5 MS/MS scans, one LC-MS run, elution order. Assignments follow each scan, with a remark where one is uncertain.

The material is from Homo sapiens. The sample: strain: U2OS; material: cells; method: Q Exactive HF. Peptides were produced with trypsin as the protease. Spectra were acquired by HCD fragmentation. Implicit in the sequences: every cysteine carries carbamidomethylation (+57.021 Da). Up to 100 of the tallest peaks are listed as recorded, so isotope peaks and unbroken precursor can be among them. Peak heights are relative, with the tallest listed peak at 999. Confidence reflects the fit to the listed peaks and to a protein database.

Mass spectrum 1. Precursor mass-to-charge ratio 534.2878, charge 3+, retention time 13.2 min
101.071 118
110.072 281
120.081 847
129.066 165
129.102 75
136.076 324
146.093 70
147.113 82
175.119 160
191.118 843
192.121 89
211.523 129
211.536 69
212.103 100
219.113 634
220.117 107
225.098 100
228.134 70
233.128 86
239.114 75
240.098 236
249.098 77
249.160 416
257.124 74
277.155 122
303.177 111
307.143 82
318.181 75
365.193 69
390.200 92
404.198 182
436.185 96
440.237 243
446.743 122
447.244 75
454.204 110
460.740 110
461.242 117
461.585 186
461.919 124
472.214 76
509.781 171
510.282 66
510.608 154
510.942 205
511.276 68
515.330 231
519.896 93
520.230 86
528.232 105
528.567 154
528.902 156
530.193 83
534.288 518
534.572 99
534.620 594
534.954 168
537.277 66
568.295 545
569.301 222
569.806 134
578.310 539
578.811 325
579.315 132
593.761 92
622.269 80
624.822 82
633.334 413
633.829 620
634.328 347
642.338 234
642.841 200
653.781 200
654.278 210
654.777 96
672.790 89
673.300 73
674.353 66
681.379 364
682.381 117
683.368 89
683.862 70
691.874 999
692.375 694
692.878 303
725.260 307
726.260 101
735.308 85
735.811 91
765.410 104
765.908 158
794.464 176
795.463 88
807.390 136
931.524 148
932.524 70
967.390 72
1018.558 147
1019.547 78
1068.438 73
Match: AFVQHSHLIQHQR (near certain, 99%)
Peak annotations:
691.874 → y11^2+
120.081 → imm F
191.118 → a2
692.375 → y11^2+ 13C
219.113 → b2
633.829 → y10-NH3^2+
534.620 → prec^3+ 13C
568.295 → y4
578.310 → y9^2+
534.288 → prec^3+
633.334 → y10-H2O^2+
681.379 → y5
634.328 → y10-NH3^2+ 13C
578.811 → y9^2+ 13C
692.878 → y11^2+ 13C2
110.072 → imm H
440.237 → y3
642.338 → y10^2+
569.301 → y4 13C
510.942 → y12^3+ 13C
642.841 → y10^2+ 13C
461.585 → y11^3+
404.198 → b7^2+
794.464 → y6
509.781 → y8^2+
534.954 → prec^3+ 13C2
175.119 → y1
765.908 → y12^2+ 13C
510.608 → y12^3+
931.524 → y7
1018.558 → y8
807.390 → b7
579.315 → y9^2+ 13C2
461.919 → y11^3+ 13C
101.071 → imm Q
461.242 → b8^2+ 13C
682.381 → y5 13C
303.177 → y2
460.740 → b8^2+
220.117 → b2 13C
765.410 → y12^2+
225.098 → internal HS
192.121 → a2 13C
795.463 → y6 13C
318.181 → b3
228.134 → internal VQ
932.524 → y7 13C
365.193 → internal VQH
511.276 → y12^3+ 13C2
510.282 → y8^2+ 13C

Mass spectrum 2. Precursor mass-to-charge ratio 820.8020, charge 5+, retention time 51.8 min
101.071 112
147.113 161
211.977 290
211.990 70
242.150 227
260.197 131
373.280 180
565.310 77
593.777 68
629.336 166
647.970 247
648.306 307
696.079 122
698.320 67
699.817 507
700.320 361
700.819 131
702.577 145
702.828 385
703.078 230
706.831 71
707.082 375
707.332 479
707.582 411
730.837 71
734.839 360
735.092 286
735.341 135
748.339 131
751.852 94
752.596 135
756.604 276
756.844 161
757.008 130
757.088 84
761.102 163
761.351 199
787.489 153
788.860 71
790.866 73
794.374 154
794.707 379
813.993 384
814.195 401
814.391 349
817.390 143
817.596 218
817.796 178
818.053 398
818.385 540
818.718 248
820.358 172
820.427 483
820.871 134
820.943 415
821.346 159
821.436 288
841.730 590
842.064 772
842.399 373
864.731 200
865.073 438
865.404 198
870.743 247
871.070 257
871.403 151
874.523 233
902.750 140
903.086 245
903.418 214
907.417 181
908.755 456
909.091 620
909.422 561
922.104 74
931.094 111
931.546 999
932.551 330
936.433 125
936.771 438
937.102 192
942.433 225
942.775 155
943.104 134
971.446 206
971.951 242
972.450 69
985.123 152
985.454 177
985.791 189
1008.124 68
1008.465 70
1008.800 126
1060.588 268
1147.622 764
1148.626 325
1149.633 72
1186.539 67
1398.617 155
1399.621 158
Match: DSGTLHHPHHHHSVPHQPDNLAASNTQSEGSDSVILLK (near certain, 99%)
Peak annotations:
931.546 → y9
842.064 → b23^3+ 13C
1147.622 → y11
909.091 → b25^3+ 13C
841.730 → b23^3+
909.422 → b25^3+ 13C2
818.385 → b22^3+ 13C
908.755 → b25^3+
818.053 → b22^3+
794.707 → b21^3+ 13C
842.399 → b23^3+ 13C2
932.551 → y9 13C
1148.626 → y11 13C
648.306 → b17^3+ 13C
1060.588 → y10
871.070 → b24^3+ 13C
818.718 → b22^3+ 13C2
647.970 → b17^3+
870.743 → b24^3+
971.951 → b17^2+ 13C
874.523 → y8
942.433 → b26^3+
817.596 → prec-NH3^5+ 13C
971.446 → b17^2+
985.791 → b27^3+ 13C2
907.417 → b16^2+
373.280 → y3
817.796 → prec-NH3^5+ 13C2
985.454 → b27^3+ 13C
629.336 → y12-H2O^2+
147.113 → y1
942.775 → b26^3+ 13C
794.374 → b21^3+
787.489 → y7
985.123 → b27^3+
871.403 → b24^3+ 13C2
817.390 → prec-NH3^5+
943.104 → b26^3+ 13C2
260.197 → y2
748.339 → b7
101.071 → imm Q
565.310 → y11-H2O^2+
1149.633 → y11 13C2
972.450 → b17^2+ 13C2

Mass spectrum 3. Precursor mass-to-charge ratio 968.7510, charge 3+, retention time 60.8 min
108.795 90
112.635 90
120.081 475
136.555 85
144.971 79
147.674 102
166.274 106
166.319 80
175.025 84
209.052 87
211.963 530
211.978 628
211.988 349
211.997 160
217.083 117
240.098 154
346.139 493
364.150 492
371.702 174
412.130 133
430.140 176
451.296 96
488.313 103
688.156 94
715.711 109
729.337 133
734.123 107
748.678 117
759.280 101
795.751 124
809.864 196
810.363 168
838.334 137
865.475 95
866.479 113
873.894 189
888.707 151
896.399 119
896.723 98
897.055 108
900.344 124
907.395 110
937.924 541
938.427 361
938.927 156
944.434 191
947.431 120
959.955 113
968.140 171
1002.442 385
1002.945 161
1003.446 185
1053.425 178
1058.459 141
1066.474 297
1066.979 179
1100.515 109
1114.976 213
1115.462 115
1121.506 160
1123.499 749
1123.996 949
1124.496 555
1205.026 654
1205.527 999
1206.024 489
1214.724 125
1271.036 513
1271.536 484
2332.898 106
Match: DTFMYNQEQQENSAESMQPQRGER via the M+1 peak (very likely, 90%)
Peak annotations:
1205.527 → y20^2+ 13C
1123.996 → y19^2+ 13C
1123.499 → y19^2+
1205.026 → y20^2+
1124.496 → y19^2+ 13C2
937.924 → y16^2+
346.139 → b3-H2O
364.150 → b3
1206.024 → y20^2+ 13C2
120.081 → imm F
1002.442 → y17^2+
938.427 → y16^2+ 13C
1066.474 → y18^2+
1114.976 → y19-NH3^2+
809.864 → y14^2+
873.894 → y15^2+
1003.446 → y17^2+ 13C2
1066.979 → y18^2+ 13C
371.702 → y6^2+
810.363 → y14^2+ 13C
1002.945 → y17^2+ 13C
938.927 → y16^2+ 13C2
217.083 → b2

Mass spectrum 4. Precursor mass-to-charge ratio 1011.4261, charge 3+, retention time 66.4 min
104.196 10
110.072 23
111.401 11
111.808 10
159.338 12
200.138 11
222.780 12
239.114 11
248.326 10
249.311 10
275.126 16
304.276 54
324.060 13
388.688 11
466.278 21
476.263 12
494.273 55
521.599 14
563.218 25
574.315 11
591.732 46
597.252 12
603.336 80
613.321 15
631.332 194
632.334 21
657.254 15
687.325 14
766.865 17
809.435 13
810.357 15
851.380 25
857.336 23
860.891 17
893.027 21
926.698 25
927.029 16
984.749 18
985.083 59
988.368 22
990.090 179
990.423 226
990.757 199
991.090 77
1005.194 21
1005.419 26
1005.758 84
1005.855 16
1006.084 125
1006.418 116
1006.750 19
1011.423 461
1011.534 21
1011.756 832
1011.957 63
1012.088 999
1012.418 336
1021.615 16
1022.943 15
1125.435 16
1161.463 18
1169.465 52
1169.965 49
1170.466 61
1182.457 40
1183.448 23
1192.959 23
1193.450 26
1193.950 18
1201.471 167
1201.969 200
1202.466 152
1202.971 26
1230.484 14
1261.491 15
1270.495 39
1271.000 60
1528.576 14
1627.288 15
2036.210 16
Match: AALTHHPAAMSNGNMNTMGHMMEM[Oxidation]MGSR (toss-up, 50%); AALTHHPAAMSNGNMNTMGHMMEMM[Oxidation]GSR (long shot, 35%); none of these (long shot, 15%)
Same sequence; the site is what is uncertain.
Peak annotations, assuming the first:
1012.088 → prec^3+ 13C2
1011.756 → prec^3+ 13C
1011.423 → prec^3+
1012.418 → prec^3+ 13C3
990.423 → prec-CH4SO^3+ 13C
1201.969 → y22^2+ 13C
990.757 → prec-CH4SO^3+ 13C2
631.332 → b6
990.090 → prec-CH4SO^3+
1201.471 → y22^2+
1202.466 → y22^2+ 13C2
1006.084 → prec-NH3^3+ 13C
1006.418 → prec-NH3^3+ 13C2
1005.758 → prec-NH3^3+
603.336 → a6
991.090 → prec-CH4SO^3+ 13C3
1170.466 → y22-CH4SO^2+ 13C2
494.273 → b5
1169.465 → y22-CH4SO^2+
1169.965 → y22-CH4SO^2+ 13C
591.732 → y10^2+
1182.457 → y10
1005.419 → prec-H2O^3+
1202.971 → y22^2+ 13C3
563.218 → y9^2+
851.380 → b17-H2O^2+
1192.959 → y22-NH3^2+
857.336 → y7
110.072 → imm H
988.368 → y8
466.278 → a5
632.334 → b6 13C
1006.750 → prec-NH3^3+ 13C3
275.126 → internal HH
1125.435 → y9
613.321 → b6-H2O
1022.943 → b20^2+
1261.491 → y23-NH3^2+
657.254 → y11^2+
687.325 → b14^2+
1528.576 → y13
597.252 → y5
476.263 → b5-H2O
239.114 → internal TH

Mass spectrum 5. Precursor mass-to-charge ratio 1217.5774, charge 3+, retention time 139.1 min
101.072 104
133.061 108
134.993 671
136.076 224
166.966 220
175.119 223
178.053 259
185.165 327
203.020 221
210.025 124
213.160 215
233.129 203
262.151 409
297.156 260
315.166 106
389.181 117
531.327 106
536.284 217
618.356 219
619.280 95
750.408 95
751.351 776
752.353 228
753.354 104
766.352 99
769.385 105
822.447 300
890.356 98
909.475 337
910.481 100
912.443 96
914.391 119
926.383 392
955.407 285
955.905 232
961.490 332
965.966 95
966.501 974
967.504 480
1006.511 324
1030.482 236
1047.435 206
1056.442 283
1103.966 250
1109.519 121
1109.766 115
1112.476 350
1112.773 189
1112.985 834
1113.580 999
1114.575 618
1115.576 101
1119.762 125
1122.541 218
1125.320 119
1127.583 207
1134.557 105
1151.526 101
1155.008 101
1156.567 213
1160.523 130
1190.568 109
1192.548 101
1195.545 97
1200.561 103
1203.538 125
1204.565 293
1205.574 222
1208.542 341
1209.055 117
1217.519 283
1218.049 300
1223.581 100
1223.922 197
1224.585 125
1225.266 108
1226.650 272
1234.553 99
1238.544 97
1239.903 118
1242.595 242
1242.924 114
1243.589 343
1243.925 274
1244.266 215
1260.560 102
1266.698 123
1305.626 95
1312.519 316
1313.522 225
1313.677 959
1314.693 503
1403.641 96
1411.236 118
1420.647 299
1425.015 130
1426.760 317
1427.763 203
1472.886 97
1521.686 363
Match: ARFEDFCPDSSPDASNISN[Deamidated]LISIFGSGFSGLVSR (likely, 65%); ARFEDFCPDSSPDASNISNLISIFGSGFSGLVSR via the M+1 peak (long shot, 15%); ARFEDFCPDSSPDASN[Deamidated]ISNLISIFGSGFSGLVSR (long shot, 15%)
Peak annotations, assuming the first:
1113.580 → y11
966.501 → y10
1313.677 → y13
1112.985 → b20^2+
1114.575 → y11 13C
967.504 → y10 13C
262.151 → y2
926.383 → b7
909.475 → y9
1426.760 → y14
1312.519 → b11
822.447 → y8
955.407 → b17^2+
1056.442 → b19^2+
1226.650 → y12
297.156 → internal SNI-H2O
1103.966 → b20-H2O^2+
955.905 → b17^2+ 13C
1313.522 → b11 13C
175.119 → y1
618.356 → y6
1047.435 → b19-H2O^2+
1427.763 → y14 13C
1160.523 → b21-H2O^2+
315.166 → internal SNI
531.327 → y5
1260.560 → b23-H2O^2+
1115.576 → y11 13C2
910.481 → y9 13C
766.352 → b6
890.356 → b16-NH3^2+
1305.626 → y26-H2O^2+
619.280 → b5